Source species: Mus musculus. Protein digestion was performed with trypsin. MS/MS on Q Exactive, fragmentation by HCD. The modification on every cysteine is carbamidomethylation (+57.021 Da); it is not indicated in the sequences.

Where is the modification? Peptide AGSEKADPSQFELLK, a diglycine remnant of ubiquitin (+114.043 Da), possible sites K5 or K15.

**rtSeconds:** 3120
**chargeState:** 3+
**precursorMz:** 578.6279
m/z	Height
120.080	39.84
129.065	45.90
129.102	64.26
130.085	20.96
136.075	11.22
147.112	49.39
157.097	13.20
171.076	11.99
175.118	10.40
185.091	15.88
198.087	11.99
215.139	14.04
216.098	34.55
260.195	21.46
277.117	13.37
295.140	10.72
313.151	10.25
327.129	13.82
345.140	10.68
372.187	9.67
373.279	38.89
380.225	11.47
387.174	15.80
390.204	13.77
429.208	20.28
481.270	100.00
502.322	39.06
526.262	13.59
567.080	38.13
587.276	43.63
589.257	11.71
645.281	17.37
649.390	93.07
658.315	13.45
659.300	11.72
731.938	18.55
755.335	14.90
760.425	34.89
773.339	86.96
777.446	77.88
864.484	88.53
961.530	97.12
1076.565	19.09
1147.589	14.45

A modification at K5 accounts for y8^2+ at 481.270, y5 at 649.390 and y8 at 961.530, whereas one at K15 does not. Position of the modification: K5. Written out: AGSEK(gg)ADPSQFELLK.

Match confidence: 0.99
Ion assignments: 147.112 [y1 +K], 260.195 [y2 +L], 373.279 [y3 +L], 502.322 [y4 +E], 649.390 [y5 +F], 777.446 [y6 +Q], 864.484 [y7 +S], 961.530 [y8 +P], 481.270 [y8^2+], 1076.565 [y9 +D], 1147.589 [y10 +A], 129.065 [b2 +AG], 216.098 [b3 +S], 345.140 [b4 +E], 587.276 [b5 +K(gg)], 658.315 [b6 +A], 773.339 [b7 +D], 387.174 [b7^2+], 129.102 [y1-H2O], 130.085 [y1-NH3], 760.425 [y6-NH3], 380.225 [y6-H2O^2+], 198.087 [b3-H2O], 327.129 [b4-H2O], 755.335 [b7-H2O], 157.097 [PS-CO internal], 185.091 [PS internal], 277.117 [FE internal], 295.140 [PSQ-H2O internal], 313.151 [PSQ internal], 372.187 [EK(gg) internal], 390.204 [FEL internal], 429.208 [K(gg)AD internal], 526.262 [K(gg)ADP internal], 589.257 [PSQFE internal], 120.080 [F immonium]